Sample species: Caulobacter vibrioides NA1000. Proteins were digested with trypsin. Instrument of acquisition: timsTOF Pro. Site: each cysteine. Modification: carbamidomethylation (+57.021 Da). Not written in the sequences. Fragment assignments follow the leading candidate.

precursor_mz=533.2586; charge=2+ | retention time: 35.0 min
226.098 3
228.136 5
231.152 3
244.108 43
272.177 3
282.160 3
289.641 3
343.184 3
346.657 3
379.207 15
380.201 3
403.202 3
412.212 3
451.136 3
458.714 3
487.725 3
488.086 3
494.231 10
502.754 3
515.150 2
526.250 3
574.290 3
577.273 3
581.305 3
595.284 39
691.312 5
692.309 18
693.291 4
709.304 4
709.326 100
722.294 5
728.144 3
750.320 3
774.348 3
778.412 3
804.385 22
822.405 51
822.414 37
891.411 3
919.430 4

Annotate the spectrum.
y3 +GFR 379.207
y4 +D 494.231
y5 +T 595.284
y6 +N 709.326
y7 +I 822.414
b2 +GW 244.108
b8 891.411
y5-H2O 577.273
y6-H2O 691.312
y6-NH3 692.309
y6-NH3^2+ 346.657
y7-H2O 804.385
y7-NH3^2+ 403.202
b2-H2O 226.098
internal IN 228.136

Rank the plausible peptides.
{"GWINTDGFR": "99%"}

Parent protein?
Uncharacterized protein (CCNA_03063, A0A0H3CAN2), residues 187 to 195.

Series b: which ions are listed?
b2 and b8.

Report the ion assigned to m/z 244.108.
m/z 244.108 corresponds to b2, i.e. the first 2 residues (GW), charge 1+.